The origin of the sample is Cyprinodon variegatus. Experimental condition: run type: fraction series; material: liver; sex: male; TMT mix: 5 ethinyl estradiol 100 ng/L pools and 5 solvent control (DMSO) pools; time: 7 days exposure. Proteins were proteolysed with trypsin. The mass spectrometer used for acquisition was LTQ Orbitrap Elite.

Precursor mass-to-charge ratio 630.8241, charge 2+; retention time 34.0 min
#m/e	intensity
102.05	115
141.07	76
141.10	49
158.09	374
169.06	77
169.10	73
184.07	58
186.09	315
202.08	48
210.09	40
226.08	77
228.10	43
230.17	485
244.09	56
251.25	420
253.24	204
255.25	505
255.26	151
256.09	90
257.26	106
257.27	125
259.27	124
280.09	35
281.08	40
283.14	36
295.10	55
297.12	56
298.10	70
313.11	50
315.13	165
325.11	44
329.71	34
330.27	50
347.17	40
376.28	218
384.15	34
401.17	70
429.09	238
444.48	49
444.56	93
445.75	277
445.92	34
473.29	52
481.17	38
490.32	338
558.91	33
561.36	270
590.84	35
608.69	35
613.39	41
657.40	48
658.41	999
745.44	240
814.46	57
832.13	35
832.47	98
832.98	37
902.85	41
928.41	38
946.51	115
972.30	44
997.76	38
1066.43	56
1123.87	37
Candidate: NAENSSPANK[TMT6plex]
Match confidence: 99%
Mods: a TMT 6/10/11-plex tag on K10 | Calculated monoisotopic mass: 1259.6309 Da | Matched intensity: 55% | Stretches of unproven order: N1-A2
Peak identities:
102.05  imm E
141.10  internal-PA-CO
158.09  a(2)
169.06  b(2)-NH3
169.10  internal-PA
184.07  internal-NS-H2O
186.09  b(2)
202.08  internal-NS
226.08  internal-EN-H2O
230.17  intact tag
244.09  internal-EN
283.14  internal-PAN
297.12  b(3)-H2O
298.10  b(3)-NH3
315.13  b(3)
376.28  y(1)
473.29  y(2)-NH3
490.32  y(2)
561.36  y(3)
658.41  y(4)
745.44  y(5)
814.46  y(6)-H2O
832.47  y(6)
946.51  y(7)